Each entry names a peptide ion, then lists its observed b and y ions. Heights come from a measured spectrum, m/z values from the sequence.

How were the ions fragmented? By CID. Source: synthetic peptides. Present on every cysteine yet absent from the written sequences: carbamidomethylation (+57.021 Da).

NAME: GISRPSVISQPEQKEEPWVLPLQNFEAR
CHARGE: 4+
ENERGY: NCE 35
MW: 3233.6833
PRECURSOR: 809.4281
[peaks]
246.156 [2] (y(2)),
375.199 [2] (y(3)),
405.745 [1] (b(8)^2+),
487.756 [31] (y(8)^2+),
513.291 [9] (b(10)^2+),
522.267 [3] (y(4)),
544.298 [20] (y(9)^2+),
561.817 [3] (b(11)^2+),
589.307 [2] (b(16)^3+),
593.833 [2] (y(10)^2+),
619.328 [4] (y(15)^3+),
621.658 [2] (b(17)^3+),
626.338 [1] (b(12)^2+),
636.310 [7] (y(5)),
683.685 [26] (b(18)^3+),
690.367 [2] (b(13)^2+),
697.399 [3] (b(7)),
716.708 [100] (b(19)^3+),
735.399 [7] (y(12)^2+),
737.380 [3] (y(18)^3+),
754.415 [58] (b(14)^2+),
764.369 [13] (y(6)),
786.753 [3] (b(21)^3+),
818.936 [1] (b(15)^2+),
867.134 [3] (b(23)^3+),
877.453 [6] (y(7)),
883.458 [34] (b(16)^2+),
897.515 [2] (b(9)),
905.148 [3] (b(24)^3+),
931.984 [4] (b(17)^2+),
954.171 [5] (b(25)^3+),
974.505 [97] (y(8)),
993.189 [1] (y(25)^3+),
997.185 [6] (b(26)^3+),
1020.865 [4] (b(27)^3+),
1025.574 [39] (b(10)),
1074.558 [59] (b(19)^2+),
1087.589 [11] (y(9)),
1105.566 [5] (y(18)^2+),
1122.627 [2] (b(11)),
1131.100 [60] (b(20)^2+),
1186.658 [1] (y(10)),
1236.168 [5] (b(22)^2+)

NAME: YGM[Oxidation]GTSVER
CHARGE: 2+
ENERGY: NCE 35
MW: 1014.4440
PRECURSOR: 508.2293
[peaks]
175.119 [6] (y(1)),
221.092 [9] (b(2)),
304.162 [19] (y(2)),
368.127 [21] (b(3)),
398.187 [49] (y(7)^2+),
403.230 [11] (y(3)),
425.149 [5] (b(4)),
426.698 [10] (y(8)^2+),
490.262 [62] (y(4)),
526.197 [6] (b(5)),
591.310 [19] (y(5)),
613.229 [1] (b(6)),
648.331 [100] (y(6)),
712.297 [2] (b(7)),
795.367 [19] (y(7)),
841.340 [4] (b(8)),
852.388 [24] (y(8))

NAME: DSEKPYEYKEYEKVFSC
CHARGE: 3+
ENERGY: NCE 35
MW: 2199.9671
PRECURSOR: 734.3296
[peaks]
266.081 [13] (y(2)),
332.109 [2] (b(3)),
413.149 [9] (y(3)),
460.204 [2] (b(4)),
512.217 [3] (y(4)),
557.257 [3] (b(5)),
570.764 [3] (b(9)^2+),
595.282 [6] (y(9)^2+),
635.285 [11] (b(10)^2+),
640.312 [14] (y(5)),
676.813 [65] (y(10)^2+),
716.817 [6] (b(11)^2+),
720.320 [4] (b(6)),
741.334 [1] (y(11)^2+),
769.355 [15] (y(6)),
781.338 [6] (b(12)^2+),
822.866 [6] (y(12)^2+),
845.386 [13] (b(13)^2+),
849.362 [32] (b(7)),
871.393 [100] (y(13)^2+),
894.920 [33] (b(14)^2+),
932.418 [38] (y(7)),
935.440 [17] (y(14)^2+),
968.454 [50] (b(15)^2+),
999.961 [6] (y(15)^2+),
1011.970 [73] (b(16)^2+),
1012.426 [92] (b(8)),
1043.477 [10] (y(16)^2+),
1061.461 [35] (y(8)),
1140.521 [8] (b(9)),
1189.556 [3] (y(9)),
1352.619 [2] (y(10))